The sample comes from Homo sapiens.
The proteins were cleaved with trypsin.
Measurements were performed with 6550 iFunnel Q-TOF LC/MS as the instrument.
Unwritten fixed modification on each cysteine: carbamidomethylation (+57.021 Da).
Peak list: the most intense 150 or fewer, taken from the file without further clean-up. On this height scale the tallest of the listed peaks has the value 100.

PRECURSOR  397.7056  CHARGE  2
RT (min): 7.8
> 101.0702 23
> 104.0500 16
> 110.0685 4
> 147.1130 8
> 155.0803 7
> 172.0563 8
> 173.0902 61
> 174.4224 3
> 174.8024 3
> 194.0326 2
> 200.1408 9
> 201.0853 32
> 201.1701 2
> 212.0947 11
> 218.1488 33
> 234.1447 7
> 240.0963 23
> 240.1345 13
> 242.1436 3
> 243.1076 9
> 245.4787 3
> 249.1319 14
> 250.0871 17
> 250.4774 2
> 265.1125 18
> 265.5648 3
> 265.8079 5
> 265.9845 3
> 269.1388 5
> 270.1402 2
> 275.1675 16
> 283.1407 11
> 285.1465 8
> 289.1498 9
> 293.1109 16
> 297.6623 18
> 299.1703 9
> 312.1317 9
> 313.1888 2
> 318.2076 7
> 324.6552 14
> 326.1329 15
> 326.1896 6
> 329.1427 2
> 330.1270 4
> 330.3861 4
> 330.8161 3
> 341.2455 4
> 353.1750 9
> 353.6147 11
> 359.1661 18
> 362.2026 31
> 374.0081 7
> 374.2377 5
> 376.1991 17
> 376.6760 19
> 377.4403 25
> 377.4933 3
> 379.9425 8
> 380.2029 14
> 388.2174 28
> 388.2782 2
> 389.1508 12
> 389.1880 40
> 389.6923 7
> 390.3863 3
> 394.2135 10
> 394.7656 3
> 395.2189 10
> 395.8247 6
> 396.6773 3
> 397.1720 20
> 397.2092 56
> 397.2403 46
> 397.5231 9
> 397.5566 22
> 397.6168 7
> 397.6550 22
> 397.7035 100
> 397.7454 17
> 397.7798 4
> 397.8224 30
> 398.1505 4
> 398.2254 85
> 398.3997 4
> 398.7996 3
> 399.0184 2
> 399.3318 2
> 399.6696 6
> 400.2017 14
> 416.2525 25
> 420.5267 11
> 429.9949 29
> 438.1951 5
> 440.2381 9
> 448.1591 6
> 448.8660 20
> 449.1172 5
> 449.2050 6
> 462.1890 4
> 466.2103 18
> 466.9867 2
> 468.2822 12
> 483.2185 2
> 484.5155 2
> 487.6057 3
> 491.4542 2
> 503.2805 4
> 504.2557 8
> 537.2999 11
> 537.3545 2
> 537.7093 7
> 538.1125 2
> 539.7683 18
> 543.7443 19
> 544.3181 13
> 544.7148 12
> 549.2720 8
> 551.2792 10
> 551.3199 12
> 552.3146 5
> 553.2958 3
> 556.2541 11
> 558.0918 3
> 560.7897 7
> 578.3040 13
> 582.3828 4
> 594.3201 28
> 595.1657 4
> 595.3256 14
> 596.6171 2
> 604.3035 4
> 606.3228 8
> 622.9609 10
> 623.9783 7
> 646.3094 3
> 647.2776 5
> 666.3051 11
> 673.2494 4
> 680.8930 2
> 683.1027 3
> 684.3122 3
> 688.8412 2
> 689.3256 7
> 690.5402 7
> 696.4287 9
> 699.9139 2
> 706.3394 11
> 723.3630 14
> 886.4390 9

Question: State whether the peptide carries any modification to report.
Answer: No reportable modification.

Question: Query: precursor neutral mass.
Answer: It comes to 793.397 Da, via (m/z − 1.00728) × 2.

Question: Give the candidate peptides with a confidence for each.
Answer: AEGYNLK - very likely

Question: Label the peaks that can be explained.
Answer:
y1	147.11
a2	173.09
b2	201.09
b3-H2O	240.10
y5-NH3++	289.15
y5++	297.66
y6-H2O++	353.18
y3	374.24
p-NH3++	389.19
p-NH3++ isotope	389.69
p++	397.70
y4	537.30
y5	594.32
y5 isotope	595.33
y6-NH3	706.34
y6	723.36

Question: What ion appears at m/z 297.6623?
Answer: Ion: y5++. m/z: 297.6623. Corresponds to the last 5 residues (GYNLK), charge 2+.

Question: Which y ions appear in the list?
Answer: y1, y3, y4, y5 and y6.

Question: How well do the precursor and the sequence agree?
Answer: Expected m/z 397.7058; deviation -0.5 ppm.

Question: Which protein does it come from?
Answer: Serine/threonine-protein phosphatase 2A 55 kDa regulatory subunit B delta isoform (PPP2R2D, Q66LE6), residues 137 to 143.